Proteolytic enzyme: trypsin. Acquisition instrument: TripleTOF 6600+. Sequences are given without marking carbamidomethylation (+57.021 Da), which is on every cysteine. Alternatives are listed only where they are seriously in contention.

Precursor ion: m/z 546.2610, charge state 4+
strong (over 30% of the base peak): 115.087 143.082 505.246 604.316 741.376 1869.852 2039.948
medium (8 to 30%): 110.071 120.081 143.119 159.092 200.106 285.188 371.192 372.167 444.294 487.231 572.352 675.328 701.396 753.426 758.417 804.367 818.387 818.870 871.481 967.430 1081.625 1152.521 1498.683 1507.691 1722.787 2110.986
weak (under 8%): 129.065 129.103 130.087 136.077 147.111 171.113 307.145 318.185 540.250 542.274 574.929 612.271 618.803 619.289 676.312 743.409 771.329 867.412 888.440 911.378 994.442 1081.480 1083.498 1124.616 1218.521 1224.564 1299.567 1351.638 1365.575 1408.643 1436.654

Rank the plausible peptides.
{"AAGLFSHFDYNAFHVPTCK": "99%"}

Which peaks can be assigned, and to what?
- imm H, 110.071
- a2, 115.087
- imm F, 120.081
- internal-AG, 129.065
- y1-H2O, 129.103
- y1-NH3, 130.087
- imm Y, 136.077
- b2, 143.082
- internal-GL-CO, 143.119
- y1, 147.111
- internal-GL, 171.113
- b3, 200.106
- y2, 307.145
- internal-GLF, 318.185
- y6(2+), 371.192
- internal-FSH, 372.167
- y4-H2O, 487.231
- y4, 505.246
- y14(3+), 574.929
- y5, 604.316
- b11(2+), 612.271
- y10(2+), 618.803
- y11(2+), 676.312
- y6, 741.376
- y13(2+), 818.387
- y7, 888.440
- y12, 1498.683
- y14, 1722.787
- y15, 1869.852
- y17, 2039.948
- y18, 2110.986